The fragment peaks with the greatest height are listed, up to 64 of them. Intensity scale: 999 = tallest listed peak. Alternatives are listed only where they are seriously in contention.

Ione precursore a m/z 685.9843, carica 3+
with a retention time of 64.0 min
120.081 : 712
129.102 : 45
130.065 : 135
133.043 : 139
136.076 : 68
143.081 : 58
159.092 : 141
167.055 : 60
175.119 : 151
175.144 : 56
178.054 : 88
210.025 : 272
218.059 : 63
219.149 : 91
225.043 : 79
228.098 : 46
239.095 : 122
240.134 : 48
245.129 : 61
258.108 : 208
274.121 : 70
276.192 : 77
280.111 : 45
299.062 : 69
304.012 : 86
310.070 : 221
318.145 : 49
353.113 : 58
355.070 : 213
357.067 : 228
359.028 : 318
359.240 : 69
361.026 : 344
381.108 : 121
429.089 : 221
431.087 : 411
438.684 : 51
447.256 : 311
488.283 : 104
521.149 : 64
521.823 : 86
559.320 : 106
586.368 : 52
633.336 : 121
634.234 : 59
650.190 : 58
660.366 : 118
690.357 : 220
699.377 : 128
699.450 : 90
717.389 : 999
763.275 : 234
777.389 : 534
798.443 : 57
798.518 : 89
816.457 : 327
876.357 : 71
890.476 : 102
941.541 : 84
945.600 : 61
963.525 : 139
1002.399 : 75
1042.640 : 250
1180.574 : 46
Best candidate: IC[+57.0215]C[+57.0215]AEELGC[+57.0215]FVGTAEALR (almost certain)
Chemical formula: C85H138N24O29S3; Calculated monoisotopic mass: 2054.9224 Da; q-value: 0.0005; Termini: one end was not made by the enzyme; Stretches of unproven order: I1-C2, C3-E5, G8-C9, A16-L17
Annotated peaks:
m/z 175.12: y1
m/z 359.24: y3
m/z 488.28: y4
m/z 559.32: y5
m/z 660.37: y6
m/z 717.39: y7
m/z 816.46: y8
m/z 963.53: y9
m/z 1180.57: y11
m/z 274.12: b2
m/z 634.23: b5
m/z 763.28: b6
m/z 876.36: b7
m/z 699.38: y7-H2O
m/z 798.44: y8-H2O
m/z 521.15: int C[+57.0215]C[+57.0215]AE
m/z 120.08: F immonium
m/z 133.04: C(cam) immonium

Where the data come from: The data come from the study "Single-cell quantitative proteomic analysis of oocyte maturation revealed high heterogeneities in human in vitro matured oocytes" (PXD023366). Sample organism: Homo sapiens. Single oocytes lysed in RapiGest, reduced with DTT, alkylated with iodoacetamide, digested with trypsin, desalted on StageTips; label-free LC-MS/MS on a Q Exactive HF. Conditions of this sample: material: oocyte (single cell); time: metaphase II; treatment: in vitro maturation. Proteins were subjected to digestion with trypsin. These are HCD spectra acquired on Q Exactive HF.